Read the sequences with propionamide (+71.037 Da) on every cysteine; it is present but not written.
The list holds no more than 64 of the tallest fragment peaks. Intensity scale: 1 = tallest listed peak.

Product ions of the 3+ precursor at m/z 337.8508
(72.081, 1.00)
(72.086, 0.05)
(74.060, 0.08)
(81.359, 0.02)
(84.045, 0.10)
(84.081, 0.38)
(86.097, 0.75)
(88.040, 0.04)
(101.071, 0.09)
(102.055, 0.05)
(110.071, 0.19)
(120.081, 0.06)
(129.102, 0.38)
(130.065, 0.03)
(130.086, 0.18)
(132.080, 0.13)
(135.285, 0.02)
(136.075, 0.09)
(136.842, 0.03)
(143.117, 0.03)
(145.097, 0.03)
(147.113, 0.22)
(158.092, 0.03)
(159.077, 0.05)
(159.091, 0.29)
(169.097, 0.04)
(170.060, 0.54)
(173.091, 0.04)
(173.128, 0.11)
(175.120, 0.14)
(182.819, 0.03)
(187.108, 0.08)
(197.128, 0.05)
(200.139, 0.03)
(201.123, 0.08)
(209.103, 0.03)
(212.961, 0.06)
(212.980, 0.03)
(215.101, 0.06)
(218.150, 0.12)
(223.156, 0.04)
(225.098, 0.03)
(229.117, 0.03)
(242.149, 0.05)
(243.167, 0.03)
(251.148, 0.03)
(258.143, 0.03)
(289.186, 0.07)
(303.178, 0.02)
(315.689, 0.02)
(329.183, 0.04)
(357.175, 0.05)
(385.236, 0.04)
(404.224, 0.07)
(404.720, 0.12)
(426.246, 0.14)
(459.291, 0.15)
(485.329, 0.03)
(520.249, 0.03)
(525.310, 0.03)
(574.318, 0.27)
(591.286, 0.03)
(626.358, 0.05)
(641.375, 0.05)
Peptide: WQATVHAAK
Confidence: very high, 99%
Modified residues: none
Chemical formula: C46H70N14O12
Mass error: +0.8 ppm
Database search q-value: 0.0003
Protein: Large ribosomal subunit protein mL65 (MRPS30, P82924)
Residues: 66-74
Neutral mass: 1010.531 Da
Peak labels:
(72.081, 1.00) (Imm-V)
(72.086, 0.05) (n/a)
(74.060, 0.08) (y1(2+))
(81.359, 0.02) (n/a)
(84.045, 0.10) (Imm-Q-NH3)
(84.081, 0.38) (Imm-K-NH3)
(86.097, 0.75) (n/a)
(88.040, 0.04) (n/a)
(101.071, 0.09) (Imm-Q)
(102.055, 0.05) (n/a)
(110.071, 0.19) (Imm-H)
(120.081, 0.06) (n/a)
(129.102, 0.38) (y1-H2O)
(130.065, 0.03) (n/a)
(130.086, 0.18) (y1-NH3)
(132.080, 0.13) (n/a)
(135.285, 0.02) (n/a)
(136.075, 0.09) (n/a)
(136.842, 0.03) (n/a)
(143.117, 0.03) (n/a)
(145.097, 0.03) (y3(2+))
(147.113, 0.22) (y1)
(158.092, 0.03) (n/a)
(159.077, 0.05) (n/a)
(159.091, 0.29) (Imm-W)
(169.097, 0.04) (n/a)
(170.060, 0.54) (n/a)
(173.091, 0.04) (n/a)
(173.128, 0.11) (n/a)
(175.120, 0.14) (n/a)
(182.819, 0.03) (n/a)
(187.108, 0.08) (n/a)
(197.128, 0.05) (n/a)
(200.139, 0.03) (y2-H2O)
(201.123, 0.08) (y2-NH3)
(209.103, 0.03) (n/a)
(212.961, 0.06) (n/a)
(212.980, 0.03) (n/a)
(215.101, 0.06) (n/a)
(218.150, 0.12) (y2)
(223.156, 0.04) (n/a)
(225.098, 0.03) (n/a)
(229.117, 0.03) (n/a)
(242.149, 0.05) (n/a)
(243.167, 0.03) (n/a)
(251.148, 0.03) (n/a)
(258.143, 0.03) (n/a)
(289.186, 0.07) (y3)
(303.178, 0.02) (n/a)
(315.689, 0.02) (n/a)
(329.183, 0.04) (n/a)
(357.175, 0.05) (n/a)
(385.236, 0.04) (n/a)
(404.224, 0.07) (y8-H2O(2+))
(404.720, 0.12) (y8-NH3(2+))
(426.246, 0.14) (y4)
(459.291, 0.15) (n/a)
(485.329, 0.03) (n/a)
(520.249, 0.03) (n/a)
(525.310, 0.03) (y5)
(574.318, 0.27) (n/a)
(591.286, 0.03) (n/a)
(626.358, 0.05) (y6)
(641.375, 0.05) (n/a)

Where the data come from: Species: Bos taurus. Experimental condition: strain: German Holstein; material: kidney cortex and medulla; medium: total mixed ration, 15% crude protein. Protease: trypsin. For these measurements the instrument was Q Exactive HF.